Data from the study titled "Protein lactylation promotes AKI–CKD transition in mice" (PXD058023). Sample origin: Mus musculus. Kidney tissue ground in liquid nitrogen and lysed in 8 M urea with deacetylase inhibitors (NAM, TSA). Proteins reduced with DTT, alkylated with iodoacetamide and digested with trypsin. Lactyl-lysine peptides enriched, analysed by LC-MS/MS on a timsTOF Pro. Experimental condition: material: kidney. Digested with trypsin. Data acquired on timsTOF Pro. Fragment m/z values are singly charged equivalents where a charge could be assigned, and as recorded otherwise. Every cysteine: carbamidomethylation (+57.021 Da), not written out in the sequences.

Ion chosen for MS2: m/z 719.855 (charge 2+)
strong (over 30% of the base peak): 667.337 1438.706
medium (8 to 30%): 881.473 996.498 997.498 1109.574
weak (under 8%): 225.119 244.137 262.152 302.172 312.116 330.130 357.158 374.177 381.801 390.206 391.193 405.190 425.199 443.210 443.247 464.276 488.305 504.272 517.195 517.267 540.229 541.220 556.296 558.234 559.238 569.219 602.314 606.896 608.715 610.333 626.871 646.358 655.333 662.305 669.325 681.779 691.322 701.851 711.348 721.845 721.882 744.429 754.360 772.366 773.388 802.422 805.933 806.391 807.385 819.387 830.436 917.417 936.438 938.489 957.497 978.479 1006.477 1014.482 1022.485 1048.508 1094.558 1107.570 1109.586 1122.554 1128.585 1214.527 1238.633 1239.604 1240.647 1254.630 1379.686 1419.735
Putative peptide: EAELDK[hydroxyisobutyryl]YLESR, probability 90%
Mods: hydroxyisobutyrylation on K6
Intensity explained: 64%
Bond coverage: 9 of 10
Taxon: Mus musculus
Measured neutral mass: 1437.695 Da
Annotation: 244.137 (y2-H2O), 262.152 (y2), 312.116 (b3-H2O), 330.130 (b3), 391.193 (y3), 425.199 (b4-H2O), 443.210 (b4), 443.247 (internal LDK[hydroxyisobutyryl]), 504.272 (y4), 540.229 (b5-H2O), 558.234 (b5), 655.333 (y10++), 667.337 (y5), 711.348 (prec-NH3++), 754.360 (b6-H2O), 772.366 (b6), 881.473 (y6), 917.417 (b7-H2O), 978.479 (y7-H2O), 996.498 (y7), 1048.508 (b8), 1109.586 (y8), 1238.633 (y9), 1438.706 (prec)